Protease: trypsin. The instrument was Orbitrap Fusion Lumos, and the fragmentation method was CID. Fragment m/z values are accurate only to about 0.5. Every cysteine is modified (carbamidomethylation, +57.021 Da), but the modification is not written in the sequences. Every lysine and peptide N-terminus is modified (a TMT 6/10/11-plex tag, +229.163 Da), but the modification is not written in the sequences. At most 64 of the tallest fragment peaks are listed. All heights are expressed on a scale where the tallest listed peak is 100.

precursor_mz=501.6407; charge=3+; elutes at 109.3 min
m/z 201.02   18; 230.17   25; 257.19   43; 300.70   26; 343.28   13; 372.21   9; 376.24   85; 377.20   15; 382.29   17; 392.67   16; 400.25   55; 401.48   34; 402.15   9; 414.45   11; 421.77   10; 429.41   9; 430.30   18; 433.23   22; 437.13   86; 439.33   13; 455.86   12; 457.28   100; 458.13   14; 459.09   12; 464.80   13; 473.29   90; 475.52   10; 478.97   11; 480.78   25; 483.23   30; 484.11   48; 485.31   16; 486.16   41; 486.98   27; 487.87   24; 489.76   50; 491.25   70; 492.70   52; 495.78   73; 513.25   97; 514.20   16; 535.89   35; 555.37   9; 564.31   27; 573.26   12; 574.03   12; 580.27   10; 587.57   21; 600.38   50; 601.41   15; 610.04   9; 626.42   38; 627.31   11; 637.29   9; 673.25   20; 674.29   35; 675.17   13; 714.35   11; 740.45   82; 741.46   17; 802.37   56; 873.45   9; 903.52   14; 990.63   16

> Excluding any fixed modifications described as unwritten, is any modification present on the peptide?
Negative.

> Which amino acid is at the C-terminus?
K, that is, lysine.

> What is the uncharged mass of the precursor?
1501.900 Da; that is (m/z − 1.00728) times 3.

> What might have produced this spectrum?
1) IGIINYSHK - near certain, 99%

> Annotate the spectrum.
257.19: y2^2 or b3^2
300.70: y3^2
343.28: b1
372.21: a2
376.24: y1
377.20: y1 isotope
382.29: y4^2 or b2-H2O
400.25: b2
439.33: y5^2
513.25: y2 or b3
555.37: b8-H2O^2
564.31: b8^2
600.38: y3
601.41: y3 isotope
626.42: b4
627.31: b4 isotope
740.45: b5
741.46: b5 isotope
903.52: b6
990.63: y6 or b7